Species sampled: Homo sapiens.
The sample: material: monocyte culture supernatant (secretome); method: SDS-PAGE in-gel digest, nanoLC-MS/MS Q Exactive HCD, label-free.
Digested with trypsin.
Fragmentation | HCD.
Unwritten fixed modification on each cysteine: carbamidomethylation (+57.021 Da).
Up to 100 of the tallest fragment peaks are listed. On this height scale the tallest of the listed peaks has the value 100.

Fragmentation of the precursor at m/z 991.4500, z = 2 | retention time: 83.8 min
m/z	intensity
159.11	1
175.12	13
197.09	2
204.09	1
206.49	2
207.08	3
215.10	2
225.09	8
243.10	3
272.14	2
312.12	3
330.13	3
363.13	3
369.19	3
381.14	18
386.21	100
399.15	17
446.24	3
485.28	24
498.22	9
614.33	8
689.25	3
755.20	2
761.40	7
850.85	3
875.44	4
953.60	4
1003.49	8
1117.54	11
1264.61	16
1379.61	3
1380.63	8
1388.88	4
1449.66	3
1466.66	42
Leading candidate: [Acetyl]-EASSVSDFNQNFEVPNR, probability 99%
Molecular formula: C84H124N24O32; Calculated mass: 1980.8813 Da; Bond coverage: 13 of 16; Protein: Myeloid cell nuclear differentiation antigen (MNDA, P41218); Protein's organism: Homo sapiens; Stretches of unproven order: E1-A2, S4-V5, P15-N16
Peaks accounted for: y1 = 175.12; y3 = 386.21; y4 = 485.28; y5 = 614.33; y6 = 761.40; y7 = 875.44; y8 = 1003.49; y9 = 1117.54; y10 = 1264.61; y11 = 1379.61; y12 = 1466.66; b2 = 243.10; b3 = 330.13; y2-NH3 = 272.14; y3-NH3 = 369.19; y12-NH3 = 1449.66; b2-H2O = 225.09; b3-H2O = 312.12; b4-H2O = 399.15; b5-H2O = 498.22; a2 = 215.10